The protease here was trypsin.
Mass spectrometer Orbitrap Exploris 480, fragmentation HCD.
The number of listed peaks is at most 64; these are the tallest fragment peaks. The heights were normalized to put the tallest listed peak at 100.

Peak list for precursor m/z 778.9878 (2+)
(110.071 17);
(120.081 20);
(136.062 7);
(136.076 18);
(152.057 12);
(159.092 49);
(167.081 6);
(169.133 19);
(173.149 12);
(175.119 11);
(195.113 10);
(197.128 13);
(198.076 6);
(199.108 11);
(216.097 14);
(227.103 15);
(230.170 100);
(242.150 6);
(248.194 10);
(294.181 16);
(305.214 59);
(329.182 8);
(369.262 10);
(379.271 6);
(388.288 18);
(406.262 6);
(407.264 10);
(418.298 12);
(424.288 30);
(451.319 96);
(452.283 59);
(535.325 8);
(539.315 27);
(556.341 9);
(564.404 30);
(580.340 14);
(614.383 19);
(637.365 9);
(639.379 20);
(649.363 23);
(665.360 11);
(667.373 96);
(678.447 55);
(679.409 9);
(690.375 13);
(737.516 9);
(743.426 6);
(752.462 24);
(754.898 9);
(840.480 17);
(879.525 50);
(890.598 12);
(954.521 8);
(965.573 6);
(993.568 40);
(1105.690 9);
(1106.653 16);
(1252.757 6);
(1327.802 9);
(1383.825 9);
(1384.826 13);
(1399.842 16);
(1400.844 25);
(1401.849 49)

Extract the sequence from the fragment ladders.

The precursor at m/z 778.9878 with charge 2+ has a neutral mass of 1555.961 Da.

The y series goes from the C-terminus, and its starting value is water plus a proton (19.018):
y1 451.319: +432.301 = K(+304.21)
y2 564.404: +113.085 = L/I
y3 678.447: +114.043 = N
y5 890.598: +212.151 = a gap that fits L/I + V (order open)
y7 1105.690: +215.092 = a gap that fits N + T, or Q + S (order open)
From: last y ion; to: whole peptide (MH+); difference: 451.28 = F with the terminal +304.21

b ions read from the N-terminal end; the starting point is a proton (1.007):
b1 452.283: +451.276 = F with the terminal +304.21
b2 539.315: +87.032 = S
b3 667.373: +128.058 = Q
b5 879.525: +212.152 = a gap that fits L/I + V (order open)
b6 993.568: +114.043 = N
b7 1106.653: +113.085 = L/I
Interval from the last b ion to the full peptide (MH+ less H2O): 432.30 = K(+304.21)

These steps get as far as (tmtpro)-FSQ[212.152 Da]NLK(tmtpro), leaving the gaps open. Leu and Ile weigh the same, so both are written L.

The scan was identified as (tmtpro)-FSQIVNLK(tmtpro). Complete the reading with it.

IV accounts for the 212.152 gap (calc. 212.152).
The peptide's calculated mass is 1555.958 Da.

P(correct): 0.99
What each peak is: {"b3": 667.373, "y1": 451.319, "tag ion": 305.214, "b1": 452.283, "y3": 678.447, "b5": 879.525, "b6": 993.568, "a1": 424.288, "y2": 564.404, "b2": 539.315, "b3-H2O": 649.363, "Imm-F": 120.081, "a3": 639.379, "b7": 1106.653, "SQ internal": 216.097, "y5": 890.598, "y7": 1105.690, "SQI internal": 329.182, "QI internal": 242.150, "a6": 965.573}